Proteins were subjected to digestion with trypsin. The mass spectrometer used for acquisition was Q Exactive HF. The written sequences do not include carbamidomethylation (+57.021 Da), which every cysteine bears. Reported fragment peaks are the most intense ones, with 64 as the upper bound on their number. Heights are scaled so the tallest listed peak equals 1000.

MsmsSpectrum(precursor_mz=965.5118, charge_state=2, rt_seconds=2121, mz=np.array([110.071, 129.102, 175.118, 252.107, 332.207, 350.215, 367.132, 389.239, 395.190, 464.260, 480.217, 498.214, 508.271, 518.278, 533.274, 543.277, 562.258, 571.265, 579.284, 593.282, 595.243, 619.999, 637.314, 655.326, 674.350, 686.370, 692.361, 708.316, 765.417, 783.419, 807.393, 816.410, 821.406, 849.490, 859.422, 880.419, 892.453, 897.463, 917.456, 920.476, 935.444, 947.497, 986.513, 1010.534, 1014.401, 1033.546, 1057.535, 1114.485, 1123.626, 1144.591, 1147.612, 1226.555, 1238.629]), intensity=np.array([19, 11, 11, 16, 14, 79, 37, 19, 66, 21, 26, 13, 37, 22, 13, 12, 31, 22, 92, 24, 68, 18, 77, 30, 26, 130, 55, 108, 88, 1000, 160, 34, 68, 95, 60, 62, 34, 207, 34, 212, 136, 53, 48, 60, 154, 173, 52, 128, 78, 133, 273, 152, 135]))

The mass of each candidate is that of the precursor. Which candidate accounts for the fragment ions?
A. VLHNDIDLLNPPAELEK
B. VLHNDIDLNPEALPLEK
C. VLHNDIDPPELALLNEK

The answer is A, VLHNDIDLLNPPAELEK. Matched b and y ions by option: 15 for A, 10 for B and 7 for C.

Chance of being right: 0.99
Identified fragments:
110.071 → imm(H)
129.102 → y1-H2O
252.107 → int HN
332.207 → b3-H2O
350.215 → b3
367.132 → int HND
389.239 → y3
395.190 → int PPAE
464.260 → b4
480.217 → int LHND
508.271 → b9-H2O^2+
518.278 → y4
562.258 → b5-NH3
579.284 → b5
637.314 → int PPAELE
674.350 → b6-H2O
686.370 → y6
692.361 → b6
765.417 → y7-H2O
783.419 → y7
807.393 → b7
859.422 → y15^2+
880.419 → y8-NH3
892.453 → b16^2+
897.463 → y8
920.476 → b8
1010.534 → y9
1033.546 → b9
1123.626 → y10
1147.612 → b10
1238.629 → y11